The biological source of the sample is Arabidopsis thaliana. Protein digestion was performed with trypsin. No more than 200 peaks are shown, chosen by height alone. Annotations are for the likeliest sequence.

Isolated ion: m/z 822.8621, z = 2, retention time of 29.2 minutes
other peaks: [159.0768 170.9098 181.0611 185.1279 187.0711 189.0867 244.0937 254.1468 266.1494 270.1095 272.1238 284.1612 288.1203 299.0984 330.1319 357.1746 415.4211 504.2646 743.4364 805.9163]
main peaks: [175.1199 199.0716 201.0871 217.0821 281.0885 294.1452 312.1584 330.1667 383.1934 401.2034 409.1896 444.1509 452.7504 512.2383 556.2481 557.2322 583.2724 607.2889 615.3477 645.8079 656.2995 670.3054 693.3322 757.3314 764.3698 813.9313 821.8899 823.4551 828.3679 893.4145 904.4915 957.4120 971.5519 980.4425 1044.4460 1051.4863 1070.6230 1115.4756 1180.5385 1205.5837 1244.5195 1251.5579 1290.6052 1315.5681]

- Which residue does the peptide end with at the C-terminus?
  Arginine (R).

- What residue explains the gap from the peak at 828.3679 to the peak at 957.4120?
  A difference of 129.0441 is observed; it matches glutamate (E), residue mass 129.0426.

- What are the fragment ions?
  175.1199  y1 +R
409.1896  y3 +SM[Oxidation]
556.2481  y4 +F
670.3054  y5 +N
757.3314  y6 +S
828.3679  y7 +A
957.4120  y8 +E
1044.4460  y9 +S
1115.4756  y10 +A
1244.5195  y11 +E
1315.5681  y12 +A
217.0821  b2 +ES
330.1667  b3 +L
401.2034  b4 +A
693.3322  y6-64
764.3698  y7-64
893.4145  y8-64
980.4425  y9-64
1051.4863  y10-64
1251.5579  y12-64
199.0716  b2-18
312.1584  b3-18
383.1934  b4-18
512.2383  b5-18
583.2724  b6-18
189.0867  a2
159.0768  int(AS)
185.1279  int(LA)
201.0871  int(AE)
270.1095  int(EAS-18)
272.1238  int(AEA)
288.1203  int(EAS)

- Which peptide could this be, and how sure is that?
  ESLAEASEASNFSM[Oxidation]R (prob. 0.99)

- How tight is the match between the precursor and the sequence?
  The m/z should be 822.8621 in theory, so the error is 0.0 ppm.

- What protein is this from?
  Probable alpha,alpha-trehalose-phosphate synthase [UDP-forming] 7 (TPS7, Q9LMI0), residues 831 to 845.

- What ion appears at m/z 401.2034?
  What appears at m/z 401.2034 is b4, namely the first 4 residues (ESLA), charge 1+.